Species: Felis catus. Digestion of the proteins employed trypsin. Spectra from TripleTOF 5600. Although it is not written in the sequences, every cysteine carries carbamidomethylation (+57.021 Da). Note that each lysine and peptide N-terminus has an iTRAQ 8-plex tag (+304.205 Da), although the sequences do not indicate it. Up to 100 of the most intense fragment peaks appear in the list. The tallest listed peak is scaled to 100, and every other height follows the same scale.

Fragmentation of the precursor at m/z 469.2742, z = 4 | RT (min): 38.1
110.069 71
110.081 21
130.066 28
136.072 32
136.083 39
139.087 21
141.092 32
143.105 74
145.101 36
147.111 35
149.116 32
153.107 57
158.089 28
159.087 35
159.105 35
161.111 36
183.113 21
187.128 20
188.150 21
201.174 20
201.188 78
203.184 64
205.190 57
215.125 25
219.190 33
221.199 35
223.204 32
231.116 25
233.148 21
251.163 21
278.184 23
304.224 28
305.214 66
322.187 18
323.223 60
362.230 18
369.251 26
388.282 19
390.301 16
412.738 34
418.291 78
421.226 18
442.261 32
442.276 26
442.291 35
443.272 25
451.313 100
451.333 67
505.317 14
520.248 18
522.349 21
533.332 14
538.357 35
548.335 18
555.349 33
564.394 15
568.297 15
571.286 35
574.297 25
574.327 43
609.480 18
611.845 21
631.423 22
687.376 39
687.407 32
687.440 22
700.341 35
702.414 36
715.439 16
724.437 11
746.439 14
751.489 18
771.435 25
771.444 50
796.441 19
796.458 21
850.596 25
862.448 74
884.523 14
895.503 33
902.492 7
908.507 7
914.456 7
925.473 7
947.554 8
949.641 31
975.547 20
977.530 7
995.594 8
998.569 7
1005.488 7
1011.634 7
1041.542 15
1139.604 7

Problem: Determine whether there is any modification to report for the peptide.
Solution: No.

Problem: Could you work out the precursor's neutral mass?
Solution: With 1.00728 as the proton mass, (m/z − 1.00728) × 4 = 1873.068 Da.

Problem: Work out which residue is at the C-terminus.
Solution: The residue is lysine (K).

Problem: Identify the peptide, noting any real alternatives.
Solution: HLFCLYVVSK 0.99

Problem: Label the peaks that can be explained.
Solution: 451.313 (y1), 538.357 (y2), 442.276 (b1), 555.349 (b2), 278.184 (b2++), 702.414 (b3), 862.448 (b4), 975.547 (b5), 995.594 (y6-NH3), 110.069 (immonium H), 305.214 (cleaved tag)

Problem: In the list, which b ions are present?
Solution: b1, b2, b3, b4 and b5.

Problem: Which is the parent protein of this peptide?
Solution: Carnitine palmitoyltransferase 1A (A0ABI8ASE5), residues 738 to 747; number of other genes with the same peptide: 7.